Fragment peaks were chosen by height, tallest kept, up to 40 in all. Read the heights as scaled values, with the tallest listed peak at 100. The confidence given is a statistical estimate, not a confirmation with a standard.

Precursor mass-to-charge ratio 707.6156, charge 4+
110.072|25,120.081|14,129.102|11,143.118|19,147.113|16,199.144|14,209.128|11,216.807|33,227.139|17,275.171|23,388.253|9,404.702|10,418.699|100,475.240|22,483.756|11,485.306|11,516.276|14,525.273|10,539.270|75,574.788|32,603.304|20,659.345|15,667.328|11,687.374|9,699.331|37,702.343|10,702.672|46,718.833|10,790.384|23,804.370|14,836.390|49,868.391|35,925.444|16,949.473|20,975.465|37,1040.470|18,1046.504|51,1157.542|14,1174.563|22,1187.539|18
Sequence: GIIDSTVSEQRQVVAVTGDGTNDGPALK, probability 60%
Measured neutral mass: 2826.433 Da
Fragment ions: 143.118 -> a2 | 147.113 -> y1 | 485.306 -> y5 | 129.102 -> y1-H2O

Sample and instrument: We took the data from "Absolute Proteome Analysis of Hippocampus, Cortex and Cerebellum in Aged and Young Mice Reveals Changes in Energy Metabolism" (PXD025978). Sample organism: Mus musculus. Sample details: strain: C57BL/10J; extract: SDS lysate, MED FASP LysC and trypsin digest. The enzyme used for digestion was trypsin. Instrument: Q Exactive HF (fragmentation by HCD).